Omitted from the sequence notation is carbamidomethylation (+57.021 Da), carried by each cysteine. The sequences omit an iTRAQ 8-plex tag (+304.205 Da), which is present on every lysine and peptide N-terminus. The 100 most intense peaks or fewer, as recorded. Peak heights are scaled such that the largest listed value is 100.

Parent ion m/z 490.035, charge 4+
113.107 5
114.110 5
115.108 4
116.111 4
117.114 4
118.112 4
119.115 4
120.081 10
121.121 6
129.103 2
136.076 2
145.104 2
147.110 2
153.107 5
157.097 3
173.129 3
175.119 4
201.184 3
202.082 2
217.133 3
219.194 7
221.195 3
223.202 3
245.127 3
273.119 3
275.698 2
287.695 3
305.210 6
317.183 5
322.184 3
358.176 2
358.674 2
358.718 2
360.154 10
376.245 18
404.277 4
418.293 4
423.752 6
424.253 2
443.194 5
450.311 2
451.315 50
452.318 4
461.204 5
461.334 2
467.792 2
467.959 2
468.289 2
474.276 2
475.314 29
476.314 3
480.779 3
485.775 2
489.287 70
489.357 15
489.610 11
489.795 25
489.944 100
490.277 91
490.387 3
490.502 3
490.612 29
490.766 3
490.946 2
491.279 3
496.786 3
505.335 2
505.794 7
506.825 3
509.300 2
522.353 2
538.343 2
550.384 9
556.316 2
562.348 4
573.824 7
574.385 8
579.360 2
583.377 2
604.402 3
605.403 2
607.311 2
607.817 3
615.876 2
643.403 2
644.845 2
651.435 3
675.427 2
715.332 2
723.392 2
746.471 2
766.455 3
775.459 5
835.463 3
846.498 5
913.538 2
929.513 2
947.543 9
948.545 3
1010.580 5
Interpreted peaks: 113.107: reporter ion | 114.110: reporter ion | 115.108: reporter ion | 116.111: reporter ion | 117.114: reporter ion | 118.112: reporter ion | 119.115: reporter ion | 121.121: reporter ion | 202.082: int(SN) | 217.133: int(PF-CO) | 245.127: int(PF) | 273.119: int(SNA) | 275.698: y2++ | 305.210: cleaved tag | 360.154: int(PFD) | 376.245: b1+ | 451.315: y1+ | 452.318: y1+ iso1 | 461.204: int(TPFD) | 475.314: b2+ | 476.314: b2+ iso1 | 485.775: prec-NH3++++ | 496.786: y6-H2O++ | 505.794: y6++ | 550.384: y2+ | 556.316: y7++ | 574.385: b3+ | 643.403: b4-H2O+ | 651.435: y3+ | 766.455: y4+ | 775.459: b5+ | 846.498: b6+ | 913.538: y5+ | 947.543: b7+ | 948.545: b7+ iso1 | 1010.580: y6+
Call: AVVSNATPFDTVK (confidence 0.99)
PTMs: only the fixed ones
Elemental formula: C74[13C]14H145N21[15N]2O26
Monoisotopic mass: 1956.1142 Da
Taxon: Phaeodactylum tricornutum
Neutral mass: 1956.111 Da

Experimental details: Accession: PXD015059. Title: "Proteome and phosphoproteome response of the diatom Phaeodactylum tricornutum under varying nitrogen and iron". Organism(s): Phaeodactylum tricornutum. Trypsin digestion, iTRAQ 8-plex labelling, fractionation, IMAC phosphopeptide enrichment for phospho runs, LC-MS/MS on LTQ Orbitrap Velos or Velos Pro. Experimental condition: material: cells. The digestion used trypsin. Source instrument: LTQ Orbitrap Velos.